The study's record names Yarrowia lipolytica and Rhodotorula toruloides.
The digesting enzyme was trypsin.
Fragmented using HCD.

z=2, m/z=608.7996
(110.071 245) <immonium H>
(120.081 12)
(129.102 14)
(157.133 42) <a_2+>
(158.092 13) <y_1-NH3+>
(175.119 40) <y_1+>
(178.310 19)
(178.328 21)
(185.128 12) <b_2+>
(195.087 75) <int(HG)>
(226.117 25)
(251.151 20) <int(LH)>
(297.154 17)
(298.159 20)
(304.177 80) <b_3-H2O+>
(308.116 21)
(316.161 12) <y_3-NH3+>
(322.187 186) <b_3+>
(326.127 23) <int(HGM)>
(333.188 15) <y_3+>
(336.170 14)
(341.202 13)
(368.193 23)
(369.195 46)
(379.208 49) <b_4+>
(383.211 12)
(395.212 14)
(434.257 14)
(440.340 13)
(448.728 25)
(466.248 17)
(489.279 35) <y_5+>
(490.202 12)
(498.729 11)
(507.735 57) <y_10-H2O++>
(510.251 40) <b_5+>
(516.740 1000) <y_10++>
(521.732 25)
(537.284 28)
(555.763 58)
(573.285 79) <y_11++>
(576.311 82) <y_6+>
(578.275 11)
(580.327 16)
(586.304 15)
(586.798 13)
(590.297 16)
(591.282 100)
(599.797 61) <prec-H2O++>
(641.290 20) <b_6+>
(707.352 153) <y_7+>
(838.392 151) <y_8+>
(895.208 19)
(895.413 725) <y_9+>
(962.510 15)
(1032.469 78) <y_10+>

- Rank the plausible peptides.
  ALHGMMSGVASR
Confidence in the match: almost certain
Not ruled out: none

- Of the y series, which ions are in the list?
  y1, y3, y5, y6, y7, y8, y9, y10 and y11.